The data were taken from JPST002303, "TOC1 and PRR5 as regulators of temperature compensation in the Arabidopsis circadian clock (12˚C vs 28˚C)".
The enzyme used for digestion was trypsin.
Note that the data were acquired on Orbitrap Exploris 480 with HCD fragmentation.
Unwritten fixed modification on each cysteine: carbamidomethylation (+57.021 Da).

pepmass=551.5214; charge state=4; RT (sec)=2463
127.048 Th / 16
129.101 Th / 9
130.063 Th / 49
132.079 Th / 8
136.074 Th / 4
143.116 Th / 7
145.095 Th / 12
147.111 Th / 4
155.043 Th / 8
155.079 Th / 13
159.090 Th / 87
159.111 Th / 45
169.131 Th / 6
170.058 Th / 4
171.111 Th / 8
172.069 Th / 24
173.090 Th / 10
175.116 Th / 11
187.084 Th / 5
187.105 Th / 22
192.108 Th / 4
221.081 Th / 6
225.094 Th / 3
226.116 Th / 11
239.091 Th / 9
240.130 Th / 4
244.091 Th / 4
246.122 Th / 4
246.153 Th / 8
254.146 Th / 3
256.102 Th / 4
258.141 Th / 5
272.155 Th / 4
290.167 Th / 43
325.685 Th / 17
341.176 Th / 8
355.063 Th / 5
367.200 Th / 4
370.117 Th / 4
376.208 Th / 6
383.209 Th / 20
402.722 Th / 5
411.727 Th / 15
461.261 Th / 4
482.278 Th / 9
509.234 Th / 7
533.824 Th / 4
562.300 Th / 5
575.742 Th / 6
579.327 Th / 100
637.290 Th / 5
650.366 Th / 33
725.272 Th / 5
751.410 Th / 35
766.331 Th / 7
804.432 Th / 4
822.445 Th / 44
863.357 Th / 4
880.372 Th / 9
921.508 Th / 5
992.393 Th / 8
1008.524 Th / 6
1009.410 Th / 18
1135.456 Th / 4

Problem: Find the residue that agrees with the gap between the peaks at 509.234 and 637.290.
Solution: The gap equals 128.056 and corresponds to glutamine (Q), which has a residue mass of 128.059.

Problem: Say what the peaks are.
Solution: {"175.116": "y_1", "246.153": "y_2", "383.209": "y_3", "192.108": "y_3++", "482.278": "y_4", "579.327": "y_5", "290.167": "y_5++", "650.366": "y_6", "325.685": "y_6++", "751.410": "y_7", "376.208": "y_7++", "822.445": "y_8", "411.727": "y_8++", "921.508": "y_9", "461.261": "y_9++", "172.069": "b_2", "509.234": "b_5", "637.290": "b_6", "766.331": "b_7", "880.372": "b_8", "1009.410": "b_9", "562.300": "y_5-NH3", "367.200": "y_7-H2O++", "804.432": "y_8-H2O", "402.722": "y_8-H2O++", "155.043": "b_2-NH3", "863.357": "b_8-NH3", "992.393": "b_9-NH3", "143.116": "int VA-CO", "145.095": "int AT-CO", "155.079": "int AT-H2O", "159.111": "int SV-CO", "171.111": "int VA", "173.090": "int AT", "187.105": "int SV", "225.094": "int SH", "240.130": "int SVA-H2O", "244.091": "int EN", "254.146": "int VAT-H2O", "258.141": "int SVA", "272.155": "int VAT", "341.176": "int ATAP", "159.090": "immonium W"}

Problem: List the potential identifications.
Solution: GNLSHQENEWSVATAPVHAR
ID confidence: 99%

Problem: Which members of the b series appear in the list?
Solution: b2, b5, b6, b7, b8 and b9.